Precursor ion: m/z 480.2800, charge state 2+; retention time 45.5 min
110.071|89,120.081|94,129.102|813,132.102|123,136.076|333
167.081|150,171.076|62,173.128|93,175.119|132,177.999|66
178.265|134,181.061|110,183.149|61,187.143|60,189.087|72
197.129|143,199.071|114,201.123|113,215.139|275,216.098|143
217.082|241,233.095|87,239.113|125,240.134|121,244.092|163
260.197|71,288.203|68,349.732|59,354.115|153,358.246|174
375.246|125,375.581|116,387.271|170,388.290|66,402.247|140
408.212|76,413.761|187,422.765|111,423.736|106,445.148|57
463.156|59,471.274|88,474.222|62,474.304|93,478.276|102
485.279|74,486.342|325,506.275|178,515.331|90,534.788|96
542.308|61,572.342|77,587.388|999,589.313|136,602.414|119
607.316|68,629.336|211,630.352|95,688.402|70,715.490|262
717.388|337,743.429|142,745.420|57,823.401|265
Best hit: DEKTVVRL
Confidence: confident, 99%
Error: +0.7 ppm
Bonds covered: 7 of 7
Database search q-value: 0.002
Protein: Inhibitor of nuclear factor kappa-B kinase subunit beta (IKBKB, O14920)
Species: Homo sapiens
Order not fixed by the main ion series: none
Assignments: 132.102 [y1]; 217.082 [a2]; 288.203 [y2]; 349.732 [y6-NH3 2+]; 358.246 [y6 2+]; 387.271 [y3]; 413.761 [y7-H2O 2+]; 422.765 [y7 2+]; 471.274 [precursor-H2O 2+]; 474.222 [b4]; 486.342 [y4]; 587.388 [y5]; 715.490 [y6]

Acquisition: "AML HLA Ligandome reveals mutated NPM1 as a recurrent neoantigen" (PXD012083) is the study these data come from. Source organism: Homo sapiens. Conditions of this sample: clinical group: acute myeloid leukemia; extract: HLA-bound peptides (immunoprecipitation). Measurement was carried out with no protease digestion. Tandem mass spectra were obtained by HCD.